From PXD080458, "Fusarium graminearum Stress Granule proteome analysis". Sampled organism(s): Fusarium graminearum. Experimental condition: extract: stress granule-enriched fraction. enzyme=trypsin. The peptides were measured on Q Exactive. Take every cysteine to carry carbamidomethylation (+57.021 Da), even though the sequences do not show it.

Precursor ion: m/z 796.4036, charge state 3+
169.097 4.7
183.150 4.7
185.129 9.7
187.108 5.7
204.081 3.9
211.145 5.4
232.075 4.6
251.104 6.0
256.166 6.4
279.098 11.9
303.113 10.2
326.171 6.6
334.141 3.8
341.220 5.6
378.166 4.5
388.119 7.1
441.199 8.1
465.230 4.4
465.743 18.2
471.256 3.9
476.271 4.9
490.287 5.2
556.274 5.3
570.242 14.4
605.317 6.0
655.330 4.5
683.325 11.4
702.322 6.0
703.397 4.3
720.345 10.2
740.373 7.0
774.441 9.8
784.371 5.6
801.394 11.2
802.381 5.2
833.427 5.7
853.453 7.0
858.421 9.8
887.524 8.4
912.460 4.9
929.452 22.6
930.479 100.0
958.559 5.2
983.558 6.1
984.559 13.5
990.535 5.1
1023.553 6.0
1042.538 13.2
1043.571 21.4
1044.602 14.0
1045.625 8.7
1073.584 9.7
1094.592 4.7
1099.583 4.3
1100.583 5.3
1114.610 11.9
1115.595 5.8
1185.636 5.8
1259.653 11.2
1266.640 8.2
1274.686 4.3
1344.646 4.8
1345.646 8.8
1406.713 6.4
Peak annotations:
m/z 490.29: y4
m/z 605.32: y5
m/z 720.35: y6
m/z 833.43: y7
m/z 930.48: y8
m/z 465.74: y8^2
m/z 1043.57: y9
m/z 1114.61: y10
m/z 1185.64: y11
m/z 471.26: b4
m/z 702.32: b6
m/z 801.39: b7
m/z 858.42: b8
m/z 929.45: b9
m/z 465.23: b9^2
m/z 1042.54: b10
m/z 1344.65: b13
m/z 912.46: y8-18
m/z 784.37: b7-17
m/z 183.15: internal LP-28
m/z 204.08: internal CA-28
m/z 211.15: internal LP
m/z 232.08: internal CA
m/z 303.11: internal CAA
m/z 326.17: internal PLD
m/z 341.22: internal VGAI
m/z 441.20: internal PLDD
m/z 570.24: internal PLDDE
m/z 683.33: internal PLDDEI
Match: KNDICAVGAICAALPLDDEITK, almost certain, 99%
Molecular formula: C101H171N27O35S2; Theoretical neutral mass: 2386.1872 Da; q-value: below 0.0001; Protein match: Beta-lactamase-related domain-containing protein (FUG_LOCUS18735, A0A2H3GP30); Organism: Gibberella zeae; Precursor neutral mass: 2386.189 Da
Probably co-isolated: LAAAGDAGIIAIYDMK (2+), giving b2 185.13, b3 256.17, y7 853.45, y9 1023.55, y10 1094.59, y12 1266.64